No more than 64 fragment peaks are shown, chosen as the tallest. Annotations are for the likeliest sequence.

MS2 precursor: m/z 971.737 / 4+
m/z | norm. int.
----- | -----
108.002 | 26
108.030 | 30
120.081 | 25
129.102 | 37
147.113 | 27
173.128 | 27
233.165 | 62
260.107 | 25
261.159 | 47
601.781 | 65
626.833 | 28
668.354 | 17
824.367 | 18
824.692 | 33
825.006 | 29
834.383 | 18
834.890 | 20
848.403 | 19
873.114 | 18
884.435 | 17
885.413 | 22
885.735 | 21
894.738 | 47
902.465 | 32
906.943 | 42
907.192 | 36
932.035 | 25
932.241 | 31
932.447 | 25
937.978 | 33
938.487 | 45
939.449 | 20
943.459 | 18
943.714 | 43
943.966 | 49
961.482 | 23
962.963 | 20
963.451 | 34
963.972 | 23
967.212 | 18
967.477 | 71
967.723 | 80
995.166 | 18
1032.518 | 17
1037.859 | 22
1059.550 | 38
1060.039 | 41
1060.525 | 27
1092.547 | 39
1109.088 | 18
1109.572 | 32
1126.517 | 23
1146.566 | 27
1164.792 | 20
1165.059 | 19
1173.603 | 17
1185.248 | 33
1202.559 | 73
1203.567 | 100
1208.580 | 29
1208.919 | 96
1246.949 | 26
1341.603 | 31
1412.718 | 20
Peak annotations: 147.113 (y1), 902.465 (y16++), 937.978 (y17++), 668.354 (y18+++), 1059.550 (y19++), 1109.088 (y20++), 1173.603 (y21++), 961.482 (y26+++), 995.166 (y27+++), 1037.859 (y28+++), 1146.566 (y30+++), 1208.580 (y32+++), 943.459 (y33++++), 261.159 (b2), 834.383 (b14++), 1208.919 (b32+++), 129.102 (y1-H2O), 884.435 (b7-NH3), 932.447 (b16-H2O++), 233.165 (a2), 967.212 (precursor-H2O++++), 967.477 (precursor-NH3++++), 120.081 (imm(F)), 834.890 (b14++ 13C), 938.487 (y17++ 13C), 943.714 (y33++++ 13C), 943.966 (y33++++ 13C2), 967.723 (precursor-NH3++++ 13C)
Leading candidate: LFADYYKTHEAQAEVDKAAQTVQETNNTRAETIK
Reliability: strong
Alternative assignments: -
Calculated monoisotopic mass: 3882.9024 Da; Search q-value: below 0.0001; From protein: Outer membrane chaperone Skp (OmpH) (Amuc_0405, B2UND1); Residues: 34-67; Protein's organism: Akkermansia muciniphila

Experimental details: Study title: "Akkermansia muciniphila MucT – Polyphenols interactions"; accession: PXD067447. Biological source: Akkermansia muciniphila ATCC BAA-835. Experimental condition: strain: MucT (ATCC BAA-835); material: cells; medium: basal medium; treatment: vehicle control; time: 12 h. Digest: trypsin. Instrument used: Orbitrap Exploris 480. Fragmentation used: HCD.